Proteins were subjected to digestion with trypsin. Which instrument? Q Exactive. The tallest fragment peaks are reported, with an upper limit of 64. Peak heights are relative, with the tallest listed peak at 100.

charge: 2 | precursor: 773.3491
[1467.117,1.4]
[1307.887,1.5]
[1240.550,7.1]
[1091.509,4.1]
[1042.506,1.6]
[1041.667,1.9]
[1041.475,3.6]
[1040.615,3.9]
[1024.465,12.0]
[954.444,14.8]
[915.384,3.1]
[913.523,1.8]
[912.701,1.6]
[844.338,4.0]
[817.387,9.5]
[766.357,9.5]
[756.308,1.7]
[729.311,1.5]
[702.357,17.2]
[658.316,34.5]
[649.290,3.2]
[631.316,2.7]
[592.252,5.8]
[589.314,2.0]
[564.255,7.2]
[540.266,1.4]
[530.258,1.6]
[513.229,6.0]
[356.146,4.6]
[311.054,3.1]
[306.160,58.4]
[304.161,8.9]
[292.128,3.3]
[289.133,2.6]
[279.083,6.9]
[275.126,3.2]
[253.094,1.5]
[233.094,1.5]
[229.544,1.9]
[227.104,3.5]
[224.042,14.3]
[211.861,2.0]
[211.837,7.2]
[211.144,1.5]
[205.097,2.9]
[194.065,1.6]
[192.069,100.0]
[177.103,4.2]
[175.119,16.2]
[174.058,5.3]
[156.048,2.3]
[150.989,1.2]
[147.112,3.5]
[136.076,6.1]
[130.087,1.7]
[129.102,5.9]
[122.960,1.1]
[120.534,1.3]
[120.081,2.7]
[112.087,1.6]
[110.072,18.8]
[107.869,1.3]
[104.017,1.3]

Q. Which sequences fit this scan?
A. {"GFSYHHDAPLDMR": "99%"}

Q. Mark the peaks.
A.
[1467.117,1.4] none
[1307.887,1.5] none
[1240.550,7.1] b11
[1091.509,4.1] y9
[1042.506,1.6] none
[1041.667,1.9] none
[1041.475,3.6] none
[1040.615,3.9] none
[1024.465,12.0] none
[954.444,14.8] y8
[915.384,3.1] b8
[913.523,1.8] none
[912.701,1.6] none
[844.338,4.0] b7
[817.387,9.5] y7
[766.357,9.5] none
[756.308,1.7] none
[729.311,1.5] b6
[702.357,17.2] y6
[658.316,34.5] none
[649.290,3.2] none
[631.316,2.7] y5
[592.252,5.8] b5
[589.314,2.0] none
[564.255,7.2] a5
[540.266,1.4] none
[530.258,1.6] none
[513.229,6.0] none
[356.146,4.6] none
[311.054,3.1] none
[306.160,58.4] y2
[304.161,8.9] none
[292.128,3.3] b3
[289.133,2.6] y2-NH3
[279.083,6.9] none
[275.126,3.2] none
[253.094,1.5] none
[233.094,1.5] none
[229.544,1.9] none
[227.104,3.5] none
[224.042,14.3] none
[211.861,2.0] none
[211.837,7.2] none
[211.144,1.5] none
[205.097,2.9] b2
[194.065,1.6] none
[192.069,100.0] none
[177.103,4.2] a2
[175.119,16.2] y1
[174.058,5.3] none
[156.048,2.3] none
[150.989,1.2] none
[147.112,3.5] none
[136.076,6.1] Imm-Y
[130.087,1.7] none
[129.102,5.9] none
[122.960,1.1] none
[120.534,1.3] none
[120.081,2.7] Imm-F
[112.087,1.6] Imm-R-NH3
[110.072,18.8] Imm-H
[107.869,1.3] none
[104.017,1.3] none

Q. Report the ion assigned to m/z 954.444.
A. The m/z 954.444 peak is y8, meaning the last 8 residues (HDAPLDMR), charge 1+.

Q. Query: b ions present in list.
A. b2, b3, b5, b6, b7, b8 and b11.

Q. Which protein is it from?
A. Ribosomal RNA small subunit methyltransferase H (rsmH, Q07876), residues 114 to 126.